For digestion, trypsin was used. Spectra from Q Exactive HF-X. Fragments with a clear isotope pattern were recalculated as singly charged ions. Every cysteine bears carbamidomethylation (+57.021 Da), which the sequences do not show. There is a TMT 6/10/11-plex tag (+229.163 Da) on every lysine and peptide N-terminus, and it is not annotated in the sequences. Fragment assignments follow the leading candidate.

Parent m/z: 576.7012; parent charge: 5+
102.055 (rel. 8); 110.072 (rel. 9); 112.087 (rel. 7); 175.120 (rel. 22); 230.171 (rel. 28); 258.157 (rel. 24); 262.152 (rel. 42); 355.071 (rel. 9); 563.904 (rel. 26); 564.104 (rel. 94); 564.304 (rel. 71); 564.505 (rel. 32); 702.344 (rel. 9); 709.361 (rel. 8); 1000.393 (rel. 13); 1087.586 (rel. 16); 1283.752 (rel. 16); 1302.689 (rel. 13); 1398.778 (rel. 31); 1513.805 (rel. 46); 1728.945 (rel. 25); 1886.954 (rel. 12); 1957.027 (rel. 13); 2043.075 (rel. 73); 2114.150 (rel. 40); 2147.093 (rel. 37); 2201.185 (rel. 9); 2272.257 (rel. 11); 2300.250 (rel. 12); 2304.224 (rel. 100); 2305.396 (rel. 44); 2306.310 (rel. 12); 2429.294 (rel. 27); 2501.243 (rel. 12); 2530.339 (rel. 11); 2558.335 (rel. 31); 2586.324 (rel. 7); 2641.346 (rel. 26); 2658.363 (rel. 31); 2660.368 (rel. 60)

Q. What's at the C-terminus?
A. Arginine, R.

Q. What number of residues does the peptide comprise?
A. Residues: 18.

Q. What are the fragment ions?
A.
| m/z | ion |
|---|---|
| 1513.805 | b9 |
| 2114.150 | b12 |
| 2558.335 | b16 |
| 1398.778 | b8 |
| 230.171 | whole tag |
| 2429.294 | b15 |
| 563.904 | p-CH4SO⁵⁺ |
| 258.157 | y2-CH4SO |
| 175.120 | y1 |
| 1283.752 | b7 |
| 1302.689 | y9-CH4SO |
| 2300.250 | b14 |
| 2530.339 | a16 |
| 2272.257 | a14 |
| 2201.185 | b13 |
| 702.344 | y6-CH4SO |
| 102.055 | imm(E) |
| 112.087 | imm(R-NH3) |

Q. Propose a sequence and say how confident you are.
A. ARPQEKDDDQKDSVEEM(ox)R
Match confidence: 0.99